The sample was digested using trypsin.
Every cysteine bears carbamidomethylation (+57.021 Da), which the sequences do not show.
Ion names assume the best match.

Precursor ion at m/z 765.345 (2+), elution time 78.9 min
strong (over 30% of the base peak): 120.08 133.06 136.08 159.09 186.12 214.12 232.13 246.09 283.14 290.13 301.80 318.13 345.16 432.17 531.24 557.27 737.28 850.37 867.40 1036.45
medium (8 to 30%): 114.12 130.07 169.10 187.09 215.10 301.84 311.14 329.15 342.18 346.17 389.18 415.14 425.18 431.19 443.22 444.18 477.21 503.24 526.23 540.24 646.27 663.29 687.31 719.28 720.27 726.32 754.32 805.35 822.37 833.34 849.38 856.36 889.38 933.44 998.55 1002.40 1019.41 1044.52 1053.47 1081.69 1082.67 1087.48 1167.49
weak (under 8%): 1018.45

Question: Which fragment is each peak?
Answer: y1 +N 133.06 | y2 +V 232.13 | y3 +N 346.17 | y4 +M 477.21 | y5 +W 663.29 | b2 +YF 311.14 | b3 +N 425.18 | b4 +T 526.23 | b6 +NN 754.32 | b7 +I 867.40 | b8 +W 1053.47 | y2-H2O 214.12 | y2-NH3 215.10 | y3-NH3 329.15 | y5-NH3 646.27 | b6-NH3 737.28 | b7-H2O 849.38 | b7-NH3 850.37 | b8-NH3 1036.45 | b9-NH3 1167.49 | a2 283.14 | a6 726.32 | int. MN 246.09 | int. WM-CO 290.13 | int. WM 318.13 | int. NNI 342.18 | int. MNV 345.16 | int. WMN 432.17 | int. TNNI 443.22 | int. NTNN 444.18 | int. WMNV 531.24 | imm(F) 120.08 | imm(Y) 136.08 | imm(W) 159.09

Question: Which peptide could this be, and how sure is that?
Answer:
#1 YFNTNNIWMNVN, probability 99%

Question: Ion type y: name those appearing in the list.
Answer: y1, y2, y3, y4 and y5.

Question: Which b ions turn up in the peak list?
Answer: b2, b3, b4, b6, b7 and b8.